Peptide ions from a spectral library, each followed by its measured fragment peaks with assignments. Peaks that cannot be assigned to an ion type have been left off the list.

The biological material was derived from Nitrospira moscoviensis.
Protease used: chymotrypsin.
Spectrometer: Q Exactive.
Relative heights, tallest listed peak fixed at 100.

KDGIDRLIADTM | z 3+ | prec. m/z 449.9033
101.108 4 a(1)
104.054 69 immonium M
112.087 4 immonium R-NH3
150.059 100 y(1)
199.109 3 b(4)-NH3(2+)
226.119 10 b(2)-H2O
227.103 5 b(2)-NH3
233.095 3 y(2)-H2O
244.131 10 b(2)
251.106 8 y(2)
284.125 3 b(3)-NH3
391.214 3 b(7)-NH3(2+)
399.729 6 b(7)(2+)
456.270 6 b(8)(2+)
491.789 4 b(9)(2+)
540.790 5 b(10)-NH3(2+)
549.299 13 b(10)(2+)
685.367 4 b(6)
781.419 3 b(7)-NH3
798.434 5 b(7)
Assignment confidence: 99%

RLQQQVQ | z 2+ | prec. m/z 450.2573
72.082 78 immonium V
84.045 65 immonium Q-NH3
86.097 96 immonium L/I
101.072 73 immonium Q
112.087 7 immonium R-NH3
129.066 12 y(1)-H2O
130.050 65 y(1)-NH3
147.077 100 y(1)
246.145 15 y(2)
253.165 4 b(2)-NH3
263.659 18 b(4)(2+)
270.193 21 b(2)
327.687 3 b(5)(2+)
370.253 5 a(3)
381.221 3 b(3)-NH3
398.251 32 b(3)
498.316 5 a(4)
509.285 3 b(4)-NH3
526.311 22 b(4)
626.375 16 a(5)
654.368 38 b(5)
725.443 28 a(6)
753.438 7 b(6)
Assignment confidence: 98%

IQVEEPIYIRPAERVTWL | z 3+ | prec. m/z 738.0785
159.092 10 immonium W
183.113 11 int. VT-H2O
183.150 12 int. PI-CO
200.140 9 int. QV-CO
201.124 7 int. VT
211.109 4 int. VE-H2O
211.144 8 int. PI
214.155 4 a(2)
225.124 29 b(2)-NH3
228.135 4 int. QV
229.119 11 int. VE
241.082 5 int. EE-H2O
242.150 78 b(2)
259.093 9 int. EE
288.136 4 int. TW
318.182 5 y(2)
339.167 5 int. QVE-H2O
340.149 5 int. VEE-H2O
341.219 7 b(3)
357.177 10 int. QVE
358.163 4 int. VEE
374.209 6 int. PIY
620.868 3 y(10)(2+)
674.401 6 y(5)
702.395 9 y(11)(2+)
758.936 3 y(12)(2+)
798.952 4 y(13)-NH3(2+)
807.463 76 y(13)(2+)
862.980 6 y(14)-H2O(2+)
871.983 29 y(14)(2+)
927.501 9 y(15)-H2O(2+)
936.506 55 y(15)(2+)
971.532 19 y(8)
986.040 100 y(16)(2+)
1041.560 21 y(17)-NH3(2+)
1050.070 7 y(17)(2+)
1110.606 6 y(9)-NH3
1386.758 8 y(11)-NH3
1596.885 3 y(13)-NH3
Assignment confidence: 99%